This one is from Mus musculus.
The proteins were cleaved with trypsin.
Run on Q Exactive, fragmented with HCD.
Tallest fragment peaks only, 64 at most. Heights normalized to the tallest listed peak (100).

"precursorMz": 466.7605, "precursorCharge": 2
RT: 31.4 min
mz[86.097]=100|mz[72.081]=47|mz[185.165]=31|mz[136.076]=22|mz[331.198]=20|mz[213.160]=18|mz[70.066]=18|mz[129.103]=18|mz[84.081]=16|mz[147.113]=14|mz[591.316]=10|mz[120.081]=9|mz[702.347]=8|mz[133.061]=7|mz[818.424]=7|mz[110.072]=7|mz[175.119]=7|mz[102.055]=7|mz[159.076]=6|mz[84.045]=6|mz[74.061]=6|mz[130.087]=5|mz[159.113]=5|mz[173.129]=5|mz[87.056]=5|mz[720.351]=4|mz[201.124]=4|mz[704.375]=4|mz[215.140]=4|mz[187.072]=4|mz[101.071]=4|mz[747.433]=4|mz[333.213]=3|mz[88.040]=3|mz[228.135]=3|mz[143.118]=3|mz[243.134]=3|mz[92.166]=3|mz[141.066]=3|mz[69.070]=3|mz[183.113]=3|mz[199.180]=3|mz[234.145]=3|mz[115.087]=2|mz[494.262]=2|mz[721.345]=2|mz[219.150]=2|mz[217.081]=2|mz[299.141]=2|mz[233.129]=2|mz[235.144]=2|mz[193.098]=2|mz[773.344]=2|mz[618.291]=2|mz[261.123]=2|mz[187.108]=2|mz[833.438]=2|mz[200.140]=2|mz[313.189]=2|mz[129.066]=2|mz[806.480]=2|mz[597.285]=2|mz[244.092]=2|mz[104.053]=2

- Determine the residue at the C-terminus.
  It is lysine (K).

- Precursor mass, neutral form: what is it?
  From (m/z − 1.00728) × 2 we get 931.506 Da.

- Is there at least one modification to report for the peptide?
  Modifications to report: none.

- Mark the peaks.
  - 147.113: y1 +K
- 234.145: y2 +S
- 331.198: y3 +P
- 494.262: y4 +Y
- 591.316: y5 +P
- 720.351: y6 +E
- 833.438: y7 +L
- 213.160: b2 +VL
- 129.103: y1-H2O
- 130.087: y1-NH3
- 313.189: y3-H2O
- 702.347: y6-H2O
- 185.165: a2
- 215.140: int(LE-CO)
- 233.129: int(PY-CO)
- 243.134: int(LE)
- 261.123: int(PY)
- 70.066: immonium P
- 72.081: immonium V
- 84.045: immonium E-H2O
- 84.081: immonium K-NH3
- 86.097: immonium L/I
- 102.055: immonium E
- 136.076: immonium Y

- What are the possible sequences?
  VLEPYPSK, probability 99%

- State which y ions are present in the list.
  y1, y2, y3, y4, y5, y6 and y7.

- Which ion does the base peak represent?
  That's immonium L/I at m/z 86.097, in other words the immonium ion of leucine or isoleucine.

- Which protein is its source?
  Leucine--tRNA ligase, cytoplasmic (Lars1, Q8BMJ2), residues 273 to 280.

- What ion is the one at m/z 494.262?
  The signal at m/z 494.262 is annotated y4: the last 4 residues (YPSK), charge 1+.